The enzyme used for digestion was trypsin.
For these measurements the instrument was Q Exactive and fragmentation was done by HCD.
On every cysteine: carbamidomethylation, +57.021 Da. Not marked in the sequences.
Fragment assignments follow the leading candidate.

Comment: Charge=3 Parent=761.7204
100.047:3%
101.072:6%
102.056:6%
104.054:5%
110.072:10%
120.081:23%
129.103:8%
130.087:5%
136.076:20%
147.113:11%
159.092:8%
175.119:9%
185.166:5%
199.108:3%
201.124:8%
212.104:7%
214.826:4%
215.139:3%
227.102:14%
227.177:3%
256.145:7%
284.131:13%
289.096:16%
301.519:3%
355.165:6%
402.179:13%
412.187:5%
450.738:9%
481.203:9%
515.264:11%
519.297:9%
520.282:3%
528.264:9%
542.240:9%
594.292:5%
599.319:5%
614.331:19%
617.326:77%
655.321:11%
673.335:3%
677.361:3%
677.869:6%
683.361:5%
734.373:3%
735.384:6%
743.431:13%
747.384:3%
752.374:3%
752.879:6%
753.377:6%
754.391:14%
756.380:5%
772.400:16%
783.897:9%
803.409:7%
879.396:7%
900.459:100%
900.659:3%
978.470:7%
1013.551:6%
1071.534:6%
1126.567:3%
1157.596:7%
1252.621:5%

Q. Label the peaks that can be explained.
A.
ion	m/z
immonium Q	101.072
immonium E	102.056
y1-18	129.103
y1-17	130.087
y1	147.113
immonium W	159.092
internal PE-28	199.108
internal SL	201.124
internal PGG	212.104
internal PE	227.102
internal IL	227.177
b2	289.096
b3	402.179
y9^2+	450.738
b4	515.264
y6	520.282
y7-18	599.319
b5	614.331
y7	617.326
b6-18	683.361
y16-18^2+	747.384
b7-18	754.391
y16^2+	756.380
b7	772.400
y8	803.409
y9	900.459
y10	1013.551
b11	1126.567
y12	1157.596
b13-18	1252.621

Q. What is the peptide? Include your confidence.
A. CQILVSAPEGAGSLPWPGGSATK
Posterior probability: 0.99

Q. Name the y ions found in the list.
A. y1, y6, y7, y8, y9, y10, y12 and y16.